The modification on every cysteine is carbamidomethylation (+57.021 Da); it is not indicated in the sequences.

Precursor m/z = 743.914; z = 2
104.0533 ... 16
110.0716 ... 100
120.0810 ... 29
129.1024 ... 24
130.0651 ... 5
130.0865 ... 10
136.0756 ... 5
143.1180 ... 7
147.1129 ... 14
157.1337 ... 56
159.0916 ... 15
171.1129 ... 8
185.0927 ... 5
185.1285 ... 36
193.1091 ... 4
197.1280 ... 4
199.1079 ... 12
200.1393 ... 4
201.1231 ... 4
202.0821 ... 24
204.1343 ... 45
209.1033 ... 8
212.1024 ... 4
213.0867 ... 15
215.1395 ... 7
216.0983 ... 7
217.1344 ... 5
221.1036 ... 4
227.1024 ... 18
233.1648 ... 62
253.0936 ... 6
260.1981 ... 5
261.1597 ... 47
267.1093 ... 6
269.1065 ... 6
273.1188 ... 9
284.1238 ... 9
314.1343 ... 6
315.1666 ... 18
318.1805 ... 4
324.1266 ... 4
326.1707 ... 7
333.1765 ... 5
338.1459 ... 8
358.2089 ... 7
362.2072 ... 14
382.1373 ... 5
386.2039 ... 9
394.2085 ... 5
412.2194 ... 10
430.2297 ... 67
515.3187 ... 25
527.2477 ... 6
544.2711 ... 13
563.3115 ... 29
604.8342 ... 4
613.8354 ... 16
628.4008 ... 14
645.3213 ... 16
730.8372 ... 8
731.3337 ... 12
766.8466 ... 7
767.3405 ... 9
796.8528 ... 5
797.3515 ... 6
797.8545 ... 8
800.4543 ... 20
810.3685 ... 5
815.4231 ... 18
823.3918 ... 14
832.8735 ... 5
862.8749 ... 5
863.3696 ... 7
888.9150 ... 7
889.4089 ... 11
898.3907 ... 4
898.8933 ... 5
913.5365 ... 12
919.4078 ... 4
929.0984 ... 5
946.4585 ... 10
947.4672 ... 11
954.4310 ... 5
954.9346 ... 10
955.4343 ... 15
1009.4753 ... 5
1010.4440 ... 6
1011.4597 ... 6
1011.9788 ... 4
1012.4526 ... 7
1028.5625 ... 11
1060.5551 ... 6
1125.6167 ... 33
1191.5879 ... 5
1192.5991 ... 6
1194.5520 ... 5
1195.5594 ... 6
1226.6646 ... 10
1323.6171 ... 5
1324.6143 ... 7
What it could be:
* FITPDLGDLPSALK	99%
Mods: none
Elemental formula: C69H111N15O21
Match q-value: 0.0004
Source protein: TOG domain-containing protein (NEMVEDRAFT_v1g183698, A7RZB8)
Stretches of unproven order: F1-I2, G7-D8, P10-A12
Fragment matches:
ion	m/z
y1 +K	147.1129
y2 +L	260.1981
y5 +PSA	515.3187
y6 +L	628.4008
y8 +GD	800.4543
y9 +L	913.5365
y10 +D	1028.5625
y11 +P	1125.6167
y11²⁺	563.3115
y12 +T	1226.6646
y12²⁺	613.8354
b2 +FI	261.1597
b3 +T	362.2072
y1-H2O	129.1024
y1-NH3	130.0865
y12-H2O²⁺	604.8342
a2	233.1648
int TPD	314.1343
int PDL	326.1707
Imm-F	120.0810

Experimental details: The analysed material came from Nematostella vectensis. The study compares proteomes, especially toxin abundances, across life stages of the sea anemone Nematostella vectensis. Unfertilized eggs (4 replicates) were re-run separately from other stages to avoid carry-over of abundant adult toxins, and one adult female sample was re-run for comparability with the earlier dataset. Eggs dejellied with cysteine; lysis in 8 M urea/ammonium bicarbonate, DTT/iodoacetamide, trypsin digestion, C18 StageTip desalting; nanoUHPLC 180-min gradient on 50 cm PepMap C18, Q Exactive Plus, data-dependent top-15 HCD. Digestion protease: trypsin. Fragmentation was carried out by HCD.